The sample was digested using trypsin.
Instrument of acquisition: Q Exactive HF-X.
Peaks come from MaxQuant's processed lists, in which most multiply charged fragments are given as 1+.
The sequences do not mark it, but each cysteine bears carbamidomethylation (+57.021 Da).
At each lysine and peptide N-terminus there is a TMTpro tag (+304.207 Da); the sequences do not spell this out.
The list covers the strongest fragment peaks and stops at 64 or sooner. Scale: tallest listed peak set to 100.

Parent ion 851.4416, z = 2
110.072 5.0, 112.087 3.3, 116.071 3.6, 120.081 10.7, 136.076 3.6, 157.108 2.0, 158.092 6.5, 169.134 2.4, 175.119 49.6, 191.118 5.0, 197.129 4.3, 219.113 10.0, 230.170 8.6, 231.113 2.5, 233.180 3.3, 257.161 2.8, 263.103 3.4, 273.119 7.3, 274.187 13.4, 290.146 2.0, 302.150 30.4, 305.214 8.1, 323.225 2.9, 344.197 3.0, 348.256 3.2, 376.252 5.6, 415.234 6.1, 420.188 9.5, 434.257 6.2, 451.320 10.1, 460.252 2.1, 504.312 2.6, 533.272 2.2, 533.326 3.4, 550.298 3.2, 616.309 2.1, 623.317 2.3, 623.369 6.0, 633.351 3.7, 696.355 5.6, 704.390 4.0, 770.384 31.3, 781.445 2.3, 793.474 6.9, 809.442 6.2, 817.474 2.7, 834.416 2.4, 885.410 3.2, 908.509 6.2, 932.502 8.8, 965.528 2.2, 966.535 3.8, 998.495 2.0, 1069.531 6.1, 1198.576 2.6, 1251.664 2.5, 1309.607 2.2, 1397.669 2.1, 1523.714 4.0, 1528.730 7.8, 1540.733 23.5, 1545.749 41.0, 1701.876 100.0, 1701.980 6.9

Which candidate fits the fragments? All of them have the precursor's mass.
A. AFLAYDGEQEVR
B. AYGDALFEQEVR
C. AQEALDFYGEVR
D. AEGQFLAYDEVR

C, sequence AQEALDFYGEVR.

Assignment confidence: 99%
Annotated peaks: 175.119 = y1; 274.187 = y2; 460.252 = y4; 623.317 = y5; 770.384 = y6; 885.410 = y7; 998.495 = y8; 1069.531 = y9; 1198.576 = y10; 376.252 = b1; 504.312 = b2; 633.351 = b3; 704.390 = b4; 817.474 = b5; 932.502 = b6; 157.108 = y1-H2O; 158.092 = y1-NH3; 257.161 = y2-NH3; 1309.607 = y11-NH3; 348.256 = a1; 1701.876 = prec; 112.087 = imm R-NH3; 120.081 = imm F; 136.076 = imm Y; 305.214 = cleaved tag